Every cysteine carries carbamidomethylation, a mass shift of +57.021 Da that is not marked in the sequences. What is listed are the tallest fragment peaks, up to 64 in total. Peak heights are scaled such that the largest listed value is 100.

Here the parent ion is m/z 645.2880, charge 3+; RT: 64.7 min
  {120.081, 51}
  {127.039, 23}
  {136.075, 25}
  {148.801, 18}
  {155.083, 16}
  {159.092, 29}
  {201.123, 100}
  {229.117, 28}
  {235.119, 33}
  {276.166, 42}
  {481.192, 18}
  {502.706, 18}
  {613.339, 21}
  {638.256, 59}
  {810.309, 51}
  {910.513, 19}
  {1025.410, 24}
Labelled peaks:
  120.08 imm F
  159.09 imm W
  201.12 a2
  229.12 b2
  235.12 internal-PH
  276.17 y2
  638.26 y5
  810.31 y7
  1025.41 y9
Interpretation: DLFPHWISQGDSCDTR - 90%
Elemental formula: C83H120N24O28S
Calculated mass: 1932.8425 Da
Precursor error: -0.1 ppm
Bonds covered: 5 of 15
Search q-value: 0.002
From protein: DNA, SC012 (AO090012000695, Q2UC87)
Protein positions: 369-384
Protein's organism: Aspergillus oryzae
Neutral mass: 1932.842 Da
Order not fixed by the main ion series: D1-L2, F3-I7, S8-Q9, G10-D11, S12-D14, T15-R16

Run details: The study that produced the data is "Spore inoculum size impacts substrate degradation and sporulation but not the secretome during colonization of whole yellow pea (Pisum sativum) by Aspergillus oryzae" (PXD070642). The study's record names Lathyrus oleraceus and Aspergillus oryzae RIB40. The sample: material: aqueous extract of colonized pea; time: 7 days; medium: whole yellow pea (solid-state fermentation). The digesting enzyme was trypsin. The instrument in this experiment was Orbitrap Exploris 480.